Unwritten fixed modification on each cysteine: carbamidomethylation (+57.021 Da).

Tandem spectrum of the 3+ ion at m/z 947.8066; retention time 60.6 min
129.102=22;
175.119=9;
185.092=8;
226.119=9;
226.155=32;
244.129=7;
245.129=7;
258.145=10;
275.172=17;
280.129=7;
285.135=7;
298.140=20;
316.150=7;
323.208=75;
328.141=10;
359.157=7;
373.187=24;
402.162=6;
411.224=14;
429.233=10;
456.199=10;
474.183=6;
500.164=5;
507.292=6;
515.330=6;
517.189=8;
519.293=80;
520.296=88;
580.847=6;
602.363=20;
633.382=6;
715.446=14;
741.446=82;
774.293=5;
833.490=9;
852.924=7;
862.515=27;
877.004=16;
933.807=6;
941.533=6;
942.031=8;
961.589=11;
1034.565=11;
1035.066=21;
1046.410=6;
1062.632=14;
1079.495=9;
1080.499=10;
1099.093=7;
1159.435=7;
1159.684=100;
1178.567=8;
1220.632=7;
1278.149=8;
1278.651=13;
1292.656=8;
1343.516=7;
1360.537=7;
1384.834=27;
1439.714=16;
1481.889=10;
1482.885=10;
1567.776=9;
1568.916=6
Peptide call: [+43.0058]-DKDDQEWESPSPPKPTVFISGVIAR (confident)
Modified residues: carbamylation on the N-terminus; Chemical formula: C126H193N33O42; Error: -0.0 ppm; Protein match: Death-associated protein 1 (DAP, P51397); Observed mass: 2840.398 Da
Peak identities: 175.119 -> y1 | 515.330 -> y5 | 602.363 -> y6 | 715.446 -> y7 | 862.515 -> y8 | 961.589 -> y9 | 1062.632 -> y10 | 1159.684 -> y11 | 1384.834 -> y13 | 1481.889 -> y14 | 741.446 -> y14^2 | 1568.916 -> y15 | 833.490 -> y16^2 | 877.004 -> y17^2 | 941.533 -> y18^2 | 1034.565 -> y19^2 | 1099.093 -> y20^2 | 1220.632 -> y22^2 | 1278.149 -> y23^2 | 402.162 -> b3 | 517.189 -> b4 | 774.293 -> b6 | 1360.537 -> b11 | 500.164 -> b4-NH3 | 185.092 -> internal SP | 226.155 -> internal PK | 244.129 -> internal KD | 258.145 -> internal ISG | 323.208 -> internal PPK | 359.157 -> internal KDD | 507.292 -> internal PSPPK | 942.031 -> y18^2+i | 1035.066 -> y19^2+i | 1278.651 -> y23^2+i | 1482.885 -> y14+i

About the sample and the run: Source species: Homo sapiens. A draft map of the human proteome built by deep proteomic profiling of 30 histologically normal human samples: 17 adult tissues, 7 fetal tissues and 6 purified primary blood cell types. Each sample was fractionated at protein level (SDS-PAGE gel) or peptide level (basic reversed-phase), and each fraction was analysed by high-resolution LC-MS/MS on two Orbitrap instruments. Sample details: clinical group: histologically normal; time: adult; material: CD4+ T cells; extract: basic reversed-phase peptide fractionation; method: basic reversed-phase fractionation, LTQ Orbitrap Elite; fraction: 18. Cleavage enzyme: trypsin. Fragmentation used: HCD.